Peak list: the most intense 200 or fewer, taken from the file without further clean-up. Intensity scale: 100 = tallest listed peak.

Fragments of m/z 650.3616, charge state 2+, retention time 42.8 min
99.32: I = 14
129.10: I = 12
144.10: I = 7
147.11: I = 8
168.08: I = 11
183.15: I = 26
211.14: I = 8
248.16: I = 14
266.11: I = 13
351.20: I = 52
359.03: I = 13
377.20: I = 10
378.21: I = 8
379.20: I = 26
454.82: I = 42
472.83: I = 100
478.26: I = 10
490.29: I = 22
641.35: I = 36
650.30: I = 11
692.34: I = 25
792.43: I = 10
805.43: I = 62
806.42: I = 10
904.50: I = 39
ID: QGPIVLSDIETK
Reliability: 0.99
Other candidates: -
Formula: C57H98N14O20
Precursor mass error: +0.4 ppm
Share of listed intensity explained: 56%
Bonds covered: 7 of 11
Organism: Saccharomyces cerevisiae
Precursor neutral mass: 1298.709 Da
Ions assigned: y1 = 147.11, y2 = 248.16, y3 = 377.20, y4 = 490.29, y6 = 692.34, y7 = 805.43, y8 = 904.50, y1-H2O = 129.10, b2-H2O = 168.08, b3-NH3 = 266.11, b4-NH3 = 379.20, b5-NH3 = 478.26, b8-H2O = 792.43, prec-H2O 2+ = 641.35, PI-CO internal = 183.15, PI internal = 211.14

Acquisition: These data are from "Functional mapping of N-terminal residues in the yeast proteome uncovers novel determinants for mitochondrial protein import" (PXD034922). The sample analysed here came from Saccharomyces cerevisiae. The study tests whether N-terminal acetyltransferases NatA, NatB and NatC bind translating ribosomes that make specific sets of proteins, especially mitochondrial precursors for NatC. Protein A-tagged catalytic subunits (Ard1p, Nat3p, Mak3p) were immunoprecipitated by selective translating ribosome affinity purification, with an untagged strain as control. Co-purified proteins were identified by label-free LC-MS/MS in two independent experiments. Sample conditions: strain: BY4741; material: cells; genotype: MAK3-protein A tagged; treatment: bait Mak3p (NatC); extract: IgG affinity purification of translating ribosomes (sel-TRAP). Digestion: trypsin. Acquisition details: instrument Q Exactive, fragmentation HCD.